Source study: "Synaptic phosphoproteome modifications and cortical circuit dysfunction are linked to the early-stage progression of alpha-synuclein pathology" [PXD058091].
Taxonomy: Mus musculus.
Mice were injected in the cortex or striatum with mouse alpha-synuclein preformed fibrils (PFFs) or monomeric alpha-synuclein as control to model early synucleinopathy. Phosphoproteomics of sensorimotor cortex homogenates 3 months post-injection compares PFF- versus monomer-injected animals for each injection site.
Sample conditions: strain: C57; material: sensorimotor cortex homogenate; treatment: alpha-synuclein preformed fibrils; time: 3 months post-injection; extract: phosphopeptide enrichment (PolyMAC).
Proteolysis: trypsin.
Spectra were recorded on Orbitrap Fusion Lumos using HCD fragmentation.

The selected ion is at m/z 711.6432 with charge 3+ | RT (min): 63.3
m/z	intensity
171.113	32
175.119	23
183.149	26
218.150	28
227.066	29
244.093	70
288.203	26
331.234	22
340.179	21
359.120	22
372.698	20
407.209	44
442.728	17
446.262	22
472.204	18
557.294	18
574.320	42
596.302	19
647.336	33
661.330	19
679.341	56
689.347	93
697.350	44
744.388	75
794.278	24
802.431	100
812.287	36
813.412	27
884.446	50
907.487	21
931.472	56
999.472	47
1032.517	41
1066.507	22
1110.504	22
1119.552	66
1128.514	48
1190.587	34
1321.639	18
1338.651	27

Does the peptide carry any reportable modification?
Yes, modified as follows: carbamidomethylation on C7.

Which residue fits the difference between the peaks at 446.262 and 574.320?
The residue mass of glutamine (Q) is 128.059, which matches the gap of 128.058.

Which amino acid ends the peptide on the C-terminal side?
Lysine [K].

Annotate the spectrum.
218.150 -> y2, 227.066 -> b2-17, 244.093 -> b2, 331.234 -> y3, 359.120 -> internal DQD, 446.262 -> y4, 472.204 -> internal LDQD, 557.294 -> y5-17, 574.320 -> y5, 689.347 -> y6, 794.278 -> b7-18, 802.431 -> y7, 812.287 -> b7, 931.472 -> y8, 1032.517 -> y9, 1119.552 -> y10, 1190.587 -> y11, 1321.639 -> y12

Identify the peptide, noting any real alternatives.
DQGSYTC[+57.0215]MASTELDQDLAK (confidence 0.99)

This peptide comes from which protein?
Neurofascin (Nfasc, Q810U3), residues 586 to 604.

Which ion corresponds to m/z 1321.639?
Peak m/z 1321.639 -> y12: the last 12 residues (MASTELDQDLAK), charge 1+.

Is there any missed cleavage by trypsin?
None.